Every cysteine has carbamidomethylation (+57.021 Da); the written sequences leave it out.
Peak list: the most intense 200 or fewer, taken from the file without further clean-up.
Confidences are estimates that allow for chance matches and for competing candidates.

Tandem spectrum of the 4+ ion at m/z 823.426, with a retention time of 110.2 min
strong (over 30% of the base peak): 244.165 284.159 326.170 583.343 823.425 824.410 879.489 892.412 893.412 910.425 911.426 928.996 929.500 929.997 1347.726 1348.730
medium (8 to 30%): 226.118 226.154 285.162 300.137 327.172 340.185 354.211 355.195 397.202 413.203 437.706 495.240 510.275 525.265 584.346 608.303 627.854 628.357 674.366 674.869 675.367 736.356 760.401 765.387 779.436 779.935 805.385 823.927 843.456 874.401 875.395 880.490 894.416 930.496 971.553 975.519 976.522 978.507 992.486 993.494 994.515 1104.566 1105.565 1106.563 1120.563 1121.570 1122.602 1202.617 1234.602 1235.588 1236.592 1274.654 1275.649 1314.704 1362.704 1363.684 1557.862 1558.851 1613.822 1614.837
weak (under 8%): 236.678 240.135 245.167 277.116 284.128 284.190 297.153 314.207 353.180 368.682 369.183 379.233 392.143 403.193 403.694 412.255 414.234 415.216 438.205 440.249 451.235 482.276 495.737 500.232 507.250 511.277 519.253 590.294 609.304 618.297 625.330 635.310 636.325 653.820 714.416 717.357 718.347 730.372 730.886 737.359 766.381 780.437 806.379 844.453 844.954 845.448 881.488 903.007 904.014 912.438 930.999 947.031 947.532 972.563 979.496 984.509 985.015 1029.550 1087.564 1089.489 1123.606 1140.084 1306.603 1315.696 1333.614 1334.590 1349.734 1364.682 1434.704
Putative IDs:
  TPGPPSAQSSPIDAQPAMPLPQKDPAQPLEPK [0.90]
Share of listed intensity explained: 62%
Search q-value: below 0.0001
Precursor neutral mass: 3289.675 Da
Marked peaks:
ion	m/z
y2	244.17
y5	583.34
y8	879.49
y8++	440.25
y9	994.52
y10	1122.60
y12	1347.73
y12++	674.37
y14	1557.86
y14++	779.44
y17++	929.00
b4	353.18
b7	608.30
b8	736.36
b10	910.43
b12	1120.56
b13	1235.59
y2-H2O	226.15
y3-H2O	355.20
y18-NH3++	984.51
b6-H2O	519.25
b7-H2O	590.29
b8-H2O	718.35
b9-H2O	805.39
b10-H2O	892.41
b23-H2O++	1140.08
parent++++	823.43
internal QP	226.12
internal AQP	297.15
internal PAM	300.14
internal PID	326.17
internal PLE	340.19
internal PQK	354.21
internal SPID	413.20
internal PAMPL	510.28
internal PIDAQ	525.27
y2 M+1	245.17
internal PID M+1	327.17
internal PAMPL M+1	511.28
y5 M+1	584.35
b7 M+1	609.30
y12++ M+1	674.87
y12++ M+2	675.37
b8 M+1	737.36
y14++ M+1	779.94
y14++ M+2	780.44
y8 M+1	880.49
y8 M+2	881.49
b10-H2O M+1	893.41
b10-H2O M+2	894.42
b10 M+1	911.43
y17++ M+1	929.50
y17++ M+2	930.00
y17++ M+3	930.50
y18-NH3++ M+1	985.02
b12 M+1	1121.57
y10 M+1	1123.61
b13 M+1	1236.59
y12 M+1	1348.73
y12 M+2	1349.73

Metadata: The study covers Macaca mulatta and Rattus norvegicus. The sample: material: dorsolateral prefrontal cortex; time: 19.5 years of age; age group: aged, low tau phosphorylation; extract: heat-stable fraction, total lysate (unenriched). Protease: trypsin. The mass spectrometer used for acquisition was Q Exactive.